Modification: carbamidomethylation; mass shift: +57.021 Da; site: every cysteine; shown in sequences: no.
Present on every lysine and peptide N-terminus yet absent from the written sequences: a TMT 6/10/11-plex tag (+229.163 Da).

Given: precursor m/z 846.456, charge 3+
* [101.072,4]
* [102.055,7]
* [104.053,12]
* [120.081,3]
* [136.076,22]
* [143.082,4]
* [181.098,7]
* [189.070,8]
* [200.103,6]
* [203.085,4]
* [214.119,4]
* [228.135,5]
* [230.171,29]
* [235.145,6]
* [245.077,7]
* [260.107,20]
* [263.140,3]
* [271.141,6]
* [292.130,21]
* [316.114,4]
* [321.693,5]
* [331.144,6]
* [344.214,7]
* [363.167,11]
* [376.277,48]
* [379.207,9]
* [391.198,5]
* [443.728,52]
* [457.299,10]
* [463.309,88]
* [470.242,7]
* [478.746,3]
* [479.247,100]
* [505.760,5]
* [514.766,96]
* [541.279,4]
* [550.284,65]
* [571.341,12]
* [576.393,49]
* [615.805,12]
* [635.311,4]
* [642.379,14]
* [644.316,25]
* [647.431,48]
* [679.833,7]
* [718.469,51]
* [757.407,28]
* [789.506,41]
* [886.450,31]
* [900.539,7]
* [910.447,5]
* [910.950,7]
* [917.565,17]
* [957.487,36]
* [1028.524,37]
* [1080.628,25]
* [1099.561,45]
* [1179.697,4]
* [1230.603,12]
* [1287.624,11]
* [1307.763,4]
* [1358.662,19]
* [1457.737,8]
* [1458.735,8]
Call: NINADEAAAMGAVYQAAALSK
Confidence: 99%
Intensity explained: 67% | Bond coverage: 20 of 20 | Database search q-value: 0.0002 | Protein: Hypoxia up-regulated protein 1 (Hyou1, Q63617) | Neutral mass: 2536.346 Da | Stretches of unproven order: none
Interpreted peaks: 101.072 [Imm-Q] | 102.055 [Imm-E] | 104.053 [Imm-M] | 136.076 [Imm-Y] | 143.082 [int(AA)] | 189.070 [int(MG)] | 200.103 [int(QA)] | 203.085 [int(AM)] | 214.119 [int(AAA)] | 228.135 [int(IN)] | 230.171 [intact tag] | 235.145 [int(VY-CO)] | 245.077 [int(DE)] | 260.107 [int(AMG)] | 263.140 [int(VY)] | 271.141 [int(QAA)] | 292.130 [int(YQ)] | 316.114 [int(ADE)] | 331.144 [int(AAMG)] | 344.214 [b1] | 363.167 [int(YQA)] | 376.277 [y1] | 391.198 [int(VYQ)] | 457.299 [b2] | 463.309 [y2] | 571.341 [b3] | 576.393 [y3] | 642.379 [b4] | 647.431 [y4] | 718.469 [y5] | 757.407 [b5] | 789.506 [y6] | 886.450 [b6] | 900.539 [y7-NH3] | 917.565 [y7] | 957.487 [b7] | 1028.524 [b8] | 1080.628 [y8] | 1099.561 [b9] | 1179.697 [y9] | 1230.603 [b10] | 1287.624 [b11] | 1307.763 [y11] | 1358.662 [b12] | 1457.737 [b13] | 1458.735 [b13 13C]

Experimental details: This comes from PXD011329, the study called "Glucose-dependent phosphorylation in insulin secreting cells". The biological material was derived from Rattus norvegicus. Recorded for this sample: strain: INS-1E; material: cell lysate; medium: Krebs-Ringer bicarbonate HEPES buffer; extract: TiO2 phosphopeptide-enriched; multiplexed conditions: high glucose 16.7 mM and low glucose 2.5 mM at 5, 30 and 60 min. Digest: trypsin. What were the spectra measured on? LTQ Orbitrap Elite.